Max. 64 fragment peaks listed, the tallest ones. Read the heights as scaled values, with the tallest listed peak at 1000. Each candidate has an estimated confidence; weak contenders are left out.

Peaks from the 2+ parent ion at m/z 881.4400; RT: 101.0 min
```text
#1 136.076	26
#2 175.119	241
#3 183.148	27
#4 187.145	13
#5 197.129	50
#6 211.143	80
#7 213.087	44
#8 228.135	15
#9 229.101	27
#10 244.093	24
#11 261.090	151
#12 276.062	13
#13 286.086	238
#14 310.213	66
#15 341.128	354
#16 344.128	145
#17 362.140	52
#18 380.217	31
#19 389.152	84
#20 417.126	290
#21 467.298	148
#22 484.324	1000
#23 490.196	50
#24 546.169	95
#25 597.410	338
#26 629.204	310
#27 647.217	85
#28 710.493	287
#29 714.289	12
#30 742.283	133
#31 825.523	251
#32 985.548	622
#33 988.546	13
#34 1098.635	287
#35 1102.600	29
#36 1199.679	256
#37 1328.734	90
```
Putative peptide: C[Carbamidomethyl]AAMETLC[Carbamidomethyl]DILPLVR
Confidence: 0.99
Molecular formula: C74H128N20O23S3 | Intensity explained: 70% | Bonds covered: 9 of 14 | Observed mass: 1760.865 Da
Annotated peaks: 175.12 y(1), 484.32 y(4), 597.41 y(5), 710.49 y(6), 825.52 y(7), 985.55 y(8), 1098.64 y(9), 1199.68 y(10), 1328.73 y(11), 467.30 y(4)-NH3, 183.15 internal LP-CO, 211.14 internal LP, 261.09 internal ME, 310.21 internal PLV, 344.13 internal MET-H2O, 362.14 internal MET, 389.15 internal LC[Carbamidomethyl]D, 490.20 internal TLC[Carbamidomethyl]D

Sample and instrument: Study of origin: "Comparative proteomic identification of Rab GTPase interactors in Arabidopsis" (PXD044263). Taxonomy: Arabidopsis thaliana. Recorded for this sample: strain: Col-0; material: roots; treatment: naphthyl acetic acid; dose: 5 µM; time: 3 days after treatment (17 days growth); medium: 0.3x Murashige and Skoog, 1% sucrose, liquid; extract: anti-GFP co-immunoprecipitation of crosslinked microsomes. Protein cleavage by trypsin. Data acquired on Q Exactive.